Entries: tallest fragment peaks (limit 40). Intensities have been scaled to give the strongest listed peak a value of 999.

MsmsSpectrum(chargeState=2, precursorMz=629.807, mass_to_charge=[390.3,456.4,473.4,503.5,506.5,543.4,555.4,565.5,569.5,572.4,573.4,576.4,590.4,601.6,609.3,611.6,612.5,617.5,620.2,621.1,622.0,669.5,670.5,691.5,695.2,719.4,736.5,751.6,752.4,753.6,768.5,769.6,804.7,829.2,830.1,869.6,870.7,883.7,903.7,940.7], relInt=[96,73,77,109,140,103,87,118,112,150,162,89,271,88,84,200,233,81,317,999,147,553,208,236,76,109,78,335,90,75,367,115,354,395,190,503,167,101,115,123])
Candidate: FGNATVYETTR
Reliability: 0.99
Chemical formula: C55H83N15O19
Theoretical neutral mass: 1257.5990 Da
Explained intensity: 57%
Residues the ladder does not order: F1-N3, E8-R11
Identified fragments:
b4	390.3
b5-H2O	473.4
y4	506.5
b6-H2O	572.4
b6-NH3	573.4
b6	590.4
precursor-H2O(2+)	621.1
y5	669.5
y5 13C	670.5
b7-NH3	736.5
y6-NH3	751.6
y6-NH3 13C	752.4
b7	753.6
y6	768.5
y6 13C	769.6
y7	869.6
y7 13C	870.7
y8	940.7

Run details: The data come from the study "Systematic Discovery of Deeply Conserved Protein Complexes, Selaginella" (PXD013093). Organism(s): Selaginella moellendorffii. Digestion enzyme: trypsin. Run on Orbitrap Fusion Lumos. Fragment tolerance: 0.5 m/z.